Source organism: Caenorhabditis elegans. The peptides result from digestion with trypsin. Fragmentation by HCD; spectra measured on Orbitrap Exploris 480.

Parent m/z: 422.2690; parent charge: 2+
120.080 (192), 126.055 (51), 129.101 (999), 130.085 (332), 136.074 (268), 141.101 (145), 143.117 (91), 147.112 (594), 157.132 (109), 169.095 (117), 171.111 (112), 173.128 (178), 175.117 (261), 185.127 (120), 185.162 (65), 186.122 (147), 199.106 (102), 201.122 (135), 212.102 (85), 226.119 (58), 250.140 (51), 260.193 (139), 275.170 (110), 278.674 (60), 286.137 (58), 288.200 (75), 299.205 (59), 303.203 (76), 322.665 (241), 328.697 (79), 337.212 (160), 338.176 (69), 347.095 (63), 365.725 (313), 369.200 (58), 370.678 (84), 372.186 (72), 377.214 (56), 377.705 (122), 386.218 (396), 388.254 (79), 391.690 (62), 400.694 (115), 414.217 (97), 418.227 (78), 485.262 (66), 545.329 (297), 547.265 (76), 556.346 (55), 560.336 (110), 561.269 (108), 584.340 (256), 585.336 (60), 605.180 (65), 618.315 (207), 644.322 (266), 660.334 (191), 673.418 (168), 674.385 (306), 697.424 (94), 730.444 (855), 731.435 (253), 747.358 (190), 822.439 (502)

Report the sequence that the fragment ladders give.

For the precursor at m/z 422.2690 in charge state 2+, the neutral mass is 842.523 Da.

In the y series, reading runs from the C-terminus and begins at water plus a proton (19.018):
y1 147.112: +128.094 = K
y2 260.193: +113.081 = L/I
y ion 545.329: +285.136 = tentatively E + R, or V + W, order unknown
y ion 673.418: +128.089 = K
y ion 730.444: +57.026 = G
The last y ion falls 113.09 short of MH+, which corresponds to L/I

We read the b series from the N-terminus, starting from a proton (1.007):
b2 171.111: +170.104 = tentatively A + V, or G + L/I, order unknown
b3 299.205: +128.094 = K
b5 485.262: +186.057 = tentatively A + D, or E + G, order unknown
b6 584.340: +99.078 = V
b7 697.424: +113.084 = L/I
MH+ - H2O - last b ion: 128.10 = K

Sequence with mass gaps: LGK<gap 186.057>VLK. L = Leu or Ile.

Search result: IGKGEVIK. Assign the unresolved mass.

- GE: calculated 186.064, observed 186.057
Peptide mass: 842.523 Da (calculated).

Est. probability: 90%
Peaks accounted for:
129.101	y1-H2O
130.085	y1-NH3
143.117	a2
147.112	y1
171.111	b2
260.193	y2
286.137	GEV internal
299.205	b3
328.697	y6-NH3 2+
337.212	y6 2+
365.725	y7 2+
372.186	GKGE internal
485.262	b5
545.329	y5
556.346	a6
584.340	b6
673.418	y6
697.424	b7
730.444	y7